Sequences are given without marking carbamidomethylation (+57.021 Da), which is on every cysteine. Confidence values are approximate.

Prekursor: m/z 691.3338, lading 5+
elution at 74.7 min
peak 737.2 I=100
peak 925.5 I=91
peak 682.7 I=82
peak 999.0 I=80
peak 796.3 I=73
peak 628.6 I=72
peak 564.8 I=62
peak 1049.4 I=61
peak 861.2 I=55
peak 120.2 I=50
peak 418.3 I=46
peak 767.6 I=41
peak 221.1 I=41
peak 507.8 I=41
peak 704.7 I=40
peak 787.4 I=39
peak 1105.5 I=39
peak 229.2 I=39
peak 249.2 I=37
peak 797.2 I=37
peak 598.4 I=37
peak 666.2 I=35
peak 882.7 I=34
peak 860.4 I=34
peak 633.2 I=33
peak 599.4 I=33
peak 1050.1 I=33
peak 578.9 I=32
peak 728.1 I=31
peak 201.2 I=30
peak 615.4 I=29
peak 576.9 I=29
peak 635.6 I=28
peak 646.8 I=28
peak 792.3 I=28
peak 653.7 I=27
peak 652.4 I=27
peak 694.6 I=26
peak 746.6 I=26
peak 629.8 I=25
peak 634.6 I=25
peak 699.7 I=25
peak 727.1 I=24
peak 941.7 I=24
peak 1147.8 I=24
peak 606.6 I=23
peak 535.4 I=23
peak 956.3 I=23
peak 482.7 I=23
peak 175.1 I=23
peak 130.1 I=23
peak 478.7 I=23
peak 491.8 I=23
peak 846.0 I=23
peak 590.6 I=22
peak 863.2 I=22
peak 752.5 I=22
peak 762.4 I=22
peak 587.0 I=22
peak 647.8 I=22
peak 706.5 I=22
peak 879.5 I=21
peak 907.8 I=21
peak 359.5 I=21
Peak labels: 120.2 = imm. F, 130.1 = y1-NH3, 507.8 = y9++, 535.4 = y5, 606.6 = y6, 646.8 = y11++, 666.2 = y18+++, 699.7 = y19+++, 767.6 = y14++, 796.3 = y15++, 860.4 = y16++, 999.0 = y18++, 1049.4 = y19++
Top candidate: TSPHSLYDQDLVTFEEGAVAYDHRDAAGFIK (fairly confident, 90%)
Molecular formula: C154H226N40O51; Monoisotopic mass: 3451.6321 Da; Mass error: +0.2 ppm; Share of listed intensity explained: 24%; Species: Methylorubrum extorquens; Precursor neutral mass: 3451.633 Da; Residues whose order the peaks leave open: T1-V12, F14-E15, A18-A20, Y21-D22, H23-D25, A27-K31

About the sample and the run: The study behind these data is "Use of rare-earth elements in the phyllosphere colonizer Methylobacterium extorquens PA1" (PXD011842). The sample was prepared from Methylorubrum extorquens PA1. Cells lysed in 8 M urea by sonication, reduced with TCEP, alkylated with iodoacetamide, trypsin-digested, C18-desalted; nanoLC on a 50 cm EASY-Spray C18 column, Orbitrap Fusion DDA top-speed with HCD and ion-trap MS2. The sample: strain: PA1; material: bacterial cells. Protein cleavage by trypsin. Spectra were recorded on Orbitrap Fusion using HCD fragmentation. Fragment tolerance: 0.5 m/z.